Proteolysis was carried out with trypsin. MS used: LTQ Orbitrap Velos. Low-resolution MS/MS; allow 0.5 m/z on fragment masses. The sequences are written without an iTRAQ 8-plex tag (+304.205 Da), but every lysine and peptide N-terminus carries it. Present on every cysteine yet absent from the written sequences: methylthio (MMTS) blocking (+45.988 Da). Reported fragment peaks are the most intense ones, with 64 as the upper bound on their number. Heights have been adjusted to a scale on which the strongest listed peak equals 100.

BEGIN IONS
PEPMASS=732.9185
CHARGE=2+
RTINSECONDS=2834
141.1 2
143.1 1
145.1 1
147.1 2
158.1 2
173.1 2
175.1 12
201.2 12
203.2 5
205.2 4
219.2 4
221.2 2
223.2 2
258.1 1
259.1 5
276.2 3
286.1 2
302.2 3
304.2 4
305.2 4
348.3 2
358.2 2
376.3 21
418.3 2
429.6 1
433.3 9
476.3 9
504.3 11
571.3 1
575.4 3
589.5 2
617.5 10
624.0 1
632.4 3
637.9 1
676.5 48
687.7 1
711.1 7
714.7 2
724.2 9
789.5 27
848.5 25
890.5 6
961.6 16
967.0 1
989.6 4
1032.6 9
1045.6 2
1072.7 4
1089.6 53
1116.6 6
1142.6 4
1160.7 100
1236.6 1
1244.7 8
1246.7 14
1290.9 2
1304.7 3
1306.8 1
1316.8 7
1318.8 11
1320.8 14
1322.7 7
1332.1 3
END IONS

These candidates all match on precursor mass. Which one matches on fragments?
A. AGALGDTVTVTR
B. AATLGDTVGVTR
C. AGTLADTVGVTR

A. Match counts for b and y ions: 17 for A, 6 for B and 8 for C.

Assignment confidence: 0.99
Ion assignments:
y1: 175.1
y2: 276.2
y4: 476.3
y5: 575.4
y6: 676.5
y8: 848.5
y9: 961.6
y10: 1032.6
y11: 1089.6
b1: 376.3
b2: 433.3
b3: 504.3
b4: 617.5
b6: 789.5
b7: 890.5
b8: 989.6
b11: 1290.9
y2-NH3: 259.1
a1: 348.3
precursor-H2O^2: 724.2